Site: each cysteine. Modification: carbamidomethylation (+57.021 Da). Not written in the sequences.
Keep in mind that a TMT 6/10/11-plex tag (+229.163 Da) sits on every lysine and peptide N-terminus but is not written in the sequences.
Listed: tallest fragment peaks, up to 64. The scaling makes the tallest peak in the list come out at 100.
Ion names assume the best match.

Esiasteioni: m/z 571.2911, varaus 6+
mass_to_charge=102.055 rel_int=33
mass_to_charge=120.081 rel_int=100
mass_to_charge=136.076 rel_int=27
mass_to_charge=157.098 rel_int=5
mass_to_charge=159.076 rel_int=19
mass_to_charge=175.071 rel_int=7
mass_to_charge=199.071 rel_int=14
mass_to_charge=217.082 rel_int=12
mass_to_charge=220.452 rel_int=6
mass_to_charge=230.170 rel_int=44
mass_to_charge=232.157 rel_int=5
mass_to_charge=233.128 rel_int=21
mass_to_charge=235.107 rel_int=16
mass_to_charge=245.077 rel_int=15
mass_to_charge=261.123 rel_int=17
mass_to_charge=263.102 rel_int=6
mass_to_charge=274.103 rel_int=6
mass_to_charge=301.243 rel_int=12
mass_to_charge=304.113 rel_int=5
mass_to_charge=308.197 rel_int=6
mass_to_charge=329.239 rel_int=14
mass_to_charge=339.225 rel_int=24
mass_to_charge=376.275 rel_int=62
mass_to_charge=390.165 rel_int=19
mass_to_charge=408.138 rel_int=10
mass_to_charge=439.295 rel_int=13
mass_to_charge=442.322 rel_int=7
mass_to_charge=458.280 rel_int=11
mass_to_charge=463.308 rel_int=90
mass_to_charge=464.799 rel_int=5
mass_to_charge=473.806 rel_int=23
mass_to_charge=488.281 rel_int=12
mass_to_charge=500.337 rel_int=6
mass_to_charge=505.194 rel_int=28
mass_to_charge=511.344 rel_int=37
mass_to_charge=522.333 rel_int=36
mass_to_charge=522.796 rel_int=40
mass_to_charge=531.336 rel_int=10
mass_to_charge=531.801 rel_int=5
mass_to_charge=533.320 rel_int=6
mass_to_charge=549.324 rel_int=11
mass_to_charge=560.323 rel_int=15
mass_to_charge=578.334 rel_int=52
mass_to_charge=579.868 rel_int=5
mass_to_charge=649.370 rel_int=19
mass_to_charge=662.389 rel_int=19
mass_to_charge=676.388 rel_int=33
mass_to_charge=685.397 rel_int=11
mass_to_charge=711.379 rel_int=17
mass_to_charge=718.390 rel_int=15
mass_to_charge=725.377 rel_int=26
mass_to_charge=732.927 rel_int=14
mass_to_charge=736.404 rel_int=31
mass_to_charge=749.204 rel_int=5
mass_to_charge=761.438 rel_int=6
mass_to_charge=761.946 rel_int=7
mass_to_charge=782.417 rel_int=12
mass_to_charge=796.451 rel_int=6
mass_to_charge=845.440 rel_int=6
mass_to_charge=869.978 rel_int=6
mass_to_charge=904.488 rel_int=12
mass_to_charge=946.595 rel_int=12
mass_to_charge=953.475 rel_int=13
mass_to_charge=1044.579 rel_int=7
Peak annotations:
376.28 → y1 +K
463.31 → y2 +S
232.16 → y2++
578.33 → y3 +D
649.37 → y4 +A
736.40 → y5 +S
329.24 → b1 +V
442.32 → b2 +L
488.28 → b6++
725.38 → b10++
560.32 → y3-H2O
718.39 → y5-H2O
511.34 → b3-H3PO4
439.30 → b6-H3PO4++
1044.58 → b7-H3PO4
522.80 → b7-H3PO4++
676.39 → b10-H3PO4++
732.93 → b11-H3PO4++
761.44 → b12-H3PO4++
845.44 → b13-NH3++
953.48 → b15-NH3++
301.24 → a1
159.08 → int SA
199.07 → int SE-H2O
217.08 → int SE
233.13 → int PY-CO
235.11 → int DF-CO
245.08 → int ED
261.12 → int PY
263.10 → int DF
274.10 → int GSE
304.11 → int SES
308.20 → int PPL
390.17 → int PYE
408.14 → int YED
505.19 → int PYED
102.06 → imm. E
120.08 → imm. F
136.08 → imm. Y
230.17 → intact tag
761.95 → b12-H3PO4++ isotope
Sequence: VLS(ph)PLRS(ph)PPLLGSESPYEDFLSADSK
Match confidence: 0.99
Formula: C142[13C]8H240N32[15N]2O52P2
Precursor error: +4.8 ppm
Share of listed intensity explained: 78%
Cleavages seen: 9 of 25
From protein: Microtubule-associated protein 1B (Map1b, P14873)
Position in protein: 1389-1414
Precursor neutral mass: 3421.703 Da
Residues the ladder does not order: S3-R6, S7-L10, L11-L21

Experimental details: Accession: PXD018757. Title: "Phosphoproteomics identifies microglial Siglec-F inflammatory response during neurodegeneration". Sample source (organism): Mus musculus. Recorded for this sample: method: TMT labelled, phosphopeptide enrichment, LC-MS/MS. Cleaved with trypsin. The fragments were produced by HCD.